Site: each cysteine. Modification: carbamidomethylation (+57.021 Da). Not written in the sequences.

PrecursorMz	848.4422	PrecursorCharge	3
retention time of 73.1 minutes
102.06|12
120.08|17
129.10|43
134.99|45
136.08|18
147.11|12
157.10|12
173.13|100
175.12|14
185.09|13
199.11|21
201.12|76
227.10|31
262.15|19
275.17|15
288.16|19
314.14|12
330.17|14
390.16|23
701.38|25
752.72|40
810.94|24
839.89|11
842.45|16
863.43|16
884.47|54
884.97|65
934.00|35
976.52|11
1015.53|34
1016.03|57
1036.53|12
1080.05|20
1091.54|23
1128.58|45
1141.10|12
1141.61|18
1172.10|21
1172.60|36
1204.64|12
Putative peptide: SLSPEYVFSVSTFRELPSLEQK
Confidence in the match: very likely, 90%
Precursor error: +3.6 ppm
Taxon: Homo sapiens
Measured neutral mass: 2542.305 Da
What each peak is:
147.11	y_1
275.17	y_2
701.38	y_6
810.94	y_14(2+)
884.47	y_15(2+)
934.00	y_16(2+)
1015.53	y_17(2+)
1080.05	y_18(2+)
1128.58	y_19(2+)
752.72	y_19(3+)
1172.10	y_20(2+)
201.12	b_2
288.16	b_3
129.10	y_1-18
1091.54	b_10-18
173.13	a_2
157.10	int. SP-28
185.09	int. SP
199.11	int. PE-28
227.10	int. PE
314.14	int. SPE
330.17	int. SLE
390.16	int. PEY
102.06	Imm-E
120.08	Imm-F
136.08	Imm-Y
884.97	y_15(2+) M+1
1016.03	y_17(2+) M+1
1172.60	y_20(2+) M+1

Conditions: Species of origin: Homo sapiens. Recorded for this sample: run type: fraction series; material: ureter tissue; clinical group: healthy; extract: whole tissue protein extract, OFFGel isoelectric focusing prefractionation, tryptic digest; method: Q Exactive, 120 min reversed-phase gradient, DDA; fraction: OFFGel fraction 2. Spectra were acquired by HCD fragmentation.